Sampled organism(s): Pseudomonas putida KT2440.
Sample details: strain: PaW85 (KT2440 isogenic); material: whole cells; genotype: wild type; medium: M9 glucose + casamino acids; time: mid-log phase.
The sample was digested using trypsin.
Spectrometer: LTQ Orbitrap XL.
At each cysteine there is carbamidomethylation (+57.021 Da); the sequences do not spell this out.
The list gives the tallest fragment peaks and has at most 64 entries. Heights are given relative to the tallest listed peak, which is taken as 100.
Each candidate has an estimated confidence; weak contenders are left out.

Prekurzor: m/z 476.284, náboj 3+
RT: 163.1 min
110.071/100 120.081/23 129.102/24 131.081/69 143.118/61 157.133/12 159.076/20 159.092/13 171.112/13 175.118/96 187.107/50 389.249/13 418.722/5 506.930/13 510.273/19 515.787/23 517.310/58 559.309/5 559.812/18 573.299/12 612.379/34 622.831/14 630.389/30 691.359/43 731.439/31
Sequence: AVGQGGLLTLQTLR, 0.90
Elemental formula: C62H111N19O19
Share of listed intensity explained: 42%
Protein's organism: Pseudomonas putida
Fragment annotation:
- y1, 175.118
- a2, 143.118
- y4, 517.310
- y5-H2O, 612.379
- y6, 731.439
- y5, 630.389
- b2, 171.112
- y3, 389.249